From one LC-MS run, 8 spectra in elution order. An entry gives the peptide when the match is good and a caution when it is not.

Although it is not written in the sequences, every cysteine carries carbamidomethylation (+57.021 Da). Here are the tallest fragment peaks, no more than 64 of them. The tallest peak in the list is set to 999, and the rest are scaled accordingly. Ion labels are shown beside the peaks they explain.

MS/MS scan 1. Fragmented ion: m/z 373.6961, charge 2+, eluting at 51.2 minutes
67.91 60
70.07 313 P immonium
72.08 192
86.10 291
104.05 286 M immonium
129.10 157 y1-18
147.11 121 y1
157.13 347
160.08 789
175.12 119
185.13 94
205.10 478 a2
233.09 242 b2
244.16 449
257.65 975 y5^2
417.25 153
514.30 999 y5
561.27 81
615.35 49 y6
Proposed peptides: {"MTAPAQK": "45%", "MTPAAQK": "5%"}

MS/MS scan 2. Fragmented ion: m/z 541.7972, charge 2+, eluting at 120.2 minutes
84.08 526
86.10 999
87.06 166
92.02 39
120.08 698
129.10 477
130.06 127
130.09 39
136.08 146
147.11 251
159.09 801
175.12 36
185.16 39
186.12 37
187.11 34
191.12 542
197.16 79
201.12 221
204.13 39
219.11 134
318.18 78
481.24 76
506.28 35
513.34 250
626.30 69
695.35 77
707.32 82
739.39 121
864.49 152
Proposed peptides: no reliable match

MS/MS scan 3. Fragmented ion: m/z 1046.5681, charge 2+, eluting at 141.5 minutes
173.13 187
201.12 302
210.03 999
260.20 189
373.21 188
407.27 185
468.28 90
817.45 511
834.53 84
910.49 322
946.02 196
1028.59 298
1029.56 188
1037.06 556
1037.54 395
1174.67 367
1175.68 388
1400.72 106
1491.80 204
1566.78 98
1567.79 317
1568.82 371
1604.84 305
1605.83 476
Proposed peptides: no reliable match

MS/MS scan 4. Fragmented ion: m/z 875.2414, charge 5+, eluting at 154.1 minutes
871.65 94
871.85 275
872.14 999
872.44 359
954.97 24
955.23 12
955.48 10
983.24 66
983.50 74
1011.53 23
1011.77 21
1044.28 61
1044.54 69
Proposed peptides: no confident match

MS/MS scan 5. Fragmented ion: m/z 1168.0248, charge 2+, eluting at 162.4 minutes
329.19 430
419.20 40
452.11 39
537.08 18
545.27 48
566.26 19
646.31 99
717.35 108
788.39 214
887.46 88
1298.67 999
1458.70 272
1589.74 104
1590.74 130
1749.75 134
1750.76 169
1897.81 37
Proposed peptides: unassigned

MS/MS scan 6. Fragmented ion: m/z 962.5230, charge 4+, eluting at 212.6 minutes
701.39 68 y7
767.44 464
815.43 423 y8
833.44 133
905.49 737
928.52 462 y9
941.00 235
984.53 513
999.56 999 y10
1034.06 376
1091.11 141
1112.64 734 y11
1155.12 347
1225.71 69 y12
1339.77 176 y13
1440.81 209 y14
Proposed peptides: {"ALENRSEQIGSVLEVIRAIAEQTNLLALNAAIEAAR": "60%"}

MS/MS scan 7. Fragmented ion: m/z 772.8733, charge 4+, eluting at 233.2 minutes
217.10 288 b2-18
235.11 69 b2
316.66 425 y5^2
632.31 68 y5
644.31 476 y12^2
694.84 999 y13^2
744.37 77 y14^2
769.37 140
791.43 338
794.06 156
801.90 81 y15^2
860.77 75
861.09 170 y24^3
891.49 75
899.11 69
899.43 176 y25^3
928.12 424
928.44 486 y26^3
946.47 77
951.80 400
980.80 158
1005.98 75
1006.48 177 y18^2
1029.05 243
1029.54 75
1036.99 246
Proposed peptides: {"FSASDAEGLAKDFFDVTGTATPLDGERDR": "60%", "FSASDAEGLAKDFFNVTGTATPLDGERDR as its M+1 isotope": "30%"}

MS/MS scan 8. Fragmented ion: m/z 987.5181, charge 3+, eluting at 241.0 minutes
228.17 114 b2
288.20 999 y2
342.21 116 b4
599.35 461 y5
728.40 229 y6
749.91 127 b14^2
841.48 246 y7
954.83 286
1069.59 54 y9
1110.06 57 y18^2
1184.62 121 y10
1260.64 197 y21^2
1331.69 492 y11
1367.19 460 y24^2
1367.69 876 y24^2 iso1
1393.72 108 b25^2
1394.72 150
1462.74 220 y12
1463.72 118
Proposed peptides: {"VKGGVTTVLITEYHMFDEVIEPVDLR": "95%"}
Formula: C134H214N32O41S; Calculated monoisotopic mass: 2959.5365 Da

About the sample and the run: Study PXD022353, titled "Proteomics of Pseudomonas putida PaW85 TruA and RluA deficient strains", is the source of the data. Material from Pseudomonas putida KT2440 was analysed. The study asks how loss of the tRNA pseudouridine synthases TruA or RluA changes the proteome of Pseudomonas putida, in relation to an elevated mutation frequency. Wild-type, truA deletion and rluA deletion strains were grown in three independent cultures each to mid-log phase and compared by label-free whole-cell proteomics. The sample: strain: PaW85 (KT2440 isogenic); material: whole cells; genotype: wild type; medium: M9 glucose + casamino acids; time: mid-log phase. Digestion was done with trypsin. Data were collected on LTQ Orbitrap XL.